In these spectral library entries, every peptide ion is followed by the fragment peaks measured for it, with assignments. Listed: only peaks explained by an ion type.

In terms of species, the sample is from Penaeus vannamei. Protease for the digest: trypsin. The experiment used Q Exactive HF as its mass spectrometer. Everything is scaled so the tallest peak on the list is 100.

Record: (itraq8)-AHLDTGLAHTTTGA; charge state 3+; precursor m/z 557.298
110.0714 100 Imm-H
147.0761 6 y2
159.0767 5 int. TG
185.0919 6 int. TT-H2O
203.1019 4 int. TT
239.1127 5 int. HT
248.1236 6 y3
257.1566 47 b2²⁺
313.6985 9 b3²⁺
371.2120 26 b4²⁺
376.2470 55 b1
421.7379 4 b5²⁺
441.2401 11 b6-H2O²⁺
450.2466 22 b6²⁺
485.3124 9 a2
506.7893 14 b7²⁺
513.3062 23 b2
542.3102 12 b8²⁺
587.2782 4 y6
1083.6035 8 b8
P(correct): 99%

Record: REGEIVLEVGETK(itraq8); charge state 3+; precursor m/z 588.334
102.0551 31 Imm-E
451.3145 100 y1
552.3646 35 y2
585.2986 26 b5
656.3746 15 a6
684.3671 62 b6
738.4286 36 y4
797.4518 30 b7
926.4934 51 b8
P(correct): 99%

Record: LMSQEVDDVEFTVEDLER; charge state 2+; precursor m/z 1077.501
101.0713 28 Imm-Q
175.1191 100 y1
216.0978 98 int. SQ
217.1369 88 a2
229.1184 25 int. EV
245.1318 62 b2
258.1091 26 int. QE
345.1402 81 int. SQE
417.2458 93 y3
476.1799 23 int. MSQE
532.2724 44 y4
661.3156 40 y5
760.3828 33 y6
861.4313 52 y7
1008.5012 67 y8
1137.5420 78 y9
1236.6111 48 y10
1351.6405 37 y11
1466.6650 67 y12
1565.7358 41 y13
P(correct): 99%